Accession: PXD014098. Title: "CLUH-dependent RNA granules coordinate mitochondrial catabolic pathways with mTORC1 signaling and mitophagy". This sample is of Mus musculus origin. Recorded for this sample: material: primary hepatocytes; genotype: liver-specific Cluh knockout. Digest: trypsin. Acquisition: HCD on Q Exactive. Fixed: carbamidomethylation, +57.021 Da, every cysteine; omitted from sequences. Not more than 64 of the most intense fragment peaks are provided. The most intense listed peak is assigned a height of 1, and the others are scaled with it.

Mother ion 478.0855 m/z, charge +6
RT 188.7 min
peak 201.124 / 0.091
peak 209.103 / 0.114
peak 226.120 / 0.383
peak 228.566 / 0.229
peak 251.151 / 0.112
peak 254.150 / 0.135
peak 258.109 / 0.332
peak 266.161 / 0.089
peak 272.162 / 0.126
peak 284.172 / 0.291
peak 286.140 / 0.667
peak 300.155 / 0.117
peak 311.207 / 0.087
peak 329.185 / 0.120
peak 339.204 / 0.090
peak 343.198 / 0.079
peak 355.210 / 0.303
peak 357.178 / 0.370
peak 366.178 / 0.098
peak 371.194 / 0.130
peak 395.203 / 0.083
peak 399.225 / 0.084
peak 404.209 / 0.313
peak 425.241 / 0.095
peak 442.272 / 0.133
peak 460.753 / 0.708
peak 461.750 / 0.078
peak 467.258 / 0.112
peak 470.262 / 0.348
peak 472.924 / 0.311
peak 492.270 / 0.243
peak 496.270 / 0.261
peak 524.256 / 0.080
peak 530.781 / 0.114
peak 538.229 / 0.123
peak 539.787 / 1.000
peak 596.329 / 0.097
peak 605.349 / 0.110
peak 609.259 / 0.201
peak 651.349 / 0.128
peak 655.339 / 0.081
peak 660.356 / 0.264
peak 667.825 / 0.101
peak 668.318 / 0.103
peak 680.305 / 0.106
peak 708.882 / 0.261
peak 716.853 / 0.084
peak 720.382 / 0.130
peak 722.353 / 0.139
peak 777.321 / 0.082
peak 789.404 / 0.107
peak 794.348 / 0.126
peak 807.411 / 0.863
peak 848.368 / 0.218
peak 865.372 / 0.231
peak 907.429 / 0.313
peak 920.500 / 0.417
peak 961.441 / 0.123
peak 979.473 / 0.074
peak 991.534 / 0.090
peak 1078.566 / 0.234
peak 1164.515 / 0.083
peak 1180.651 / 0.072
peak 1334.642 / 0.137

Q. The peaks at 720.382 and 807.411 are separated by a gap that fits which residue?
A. Between the peaks lies a gap of 87.029, matching serine (S), for which the residue mass is 87.032.

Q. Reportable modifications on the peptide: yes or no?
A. No, none to report.

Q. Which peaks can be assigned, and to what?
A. 284.172 y2 +HK, 355.210 y3 +A, 492.270 y4 +H, 605.349 y5 +L, 720.382 y6 +D, 807.411 y7 +S, 404.209 y7^2+, 920.500 y8 +L, 460.753 y8^2+, 991.534 y9 +A, 496.270 y9^2+, 1078.566 y10 +S, 539.787 y10^2+, 596.329 y11^2+ +L, 660.356 y13^2+ +GA, 708.882 y14^2+ +P, 472.924 y14^3+, 286.140 b3 +VAD, 357.178 b4 +A, 470.262 b5 +L, 655.339 b7 +AN, 1334.642 b14, 667.825 b14^2+, 266.161 y2-H2O, 789.404 y7-H2O, 395.203 y7-H2O^2+, 530.781 y10-H2O^2+, 651.349 y13-H2O^2+, 329.185 a4, 201.124 internal LS, 209.103 internal HA, 226.120 internal PGA, 251.151 internal HL, 254.150 internal ALS-H2O, 258.109 internal ADA, 272.162 internal ALS, 300.155 internal DAL, 339.204 internal LPGA, 343.198 internal ALSA, 366.178 internal HLD, 371.194 internal ADAL

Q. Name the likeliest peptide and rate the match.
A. VADALANAAGHLDDLPGALSALSDLHAHK
How sure: 99%

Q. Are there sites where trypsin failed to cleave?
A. Missed cleavages: none.

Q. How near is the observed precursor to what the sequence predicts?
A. The deviation from the calculated m/z of 478.0843 is +2.4 ppm.

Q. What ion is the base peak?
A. mz=539.787; ion=y10^2+; description=the last 10 residues (SALSDLHAHK), charge 2+

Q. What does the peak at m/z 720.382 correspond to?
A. The peak at m/z 720.382 is the ion y6, which here means the last 6 residues (DLHAHK), charge 1+.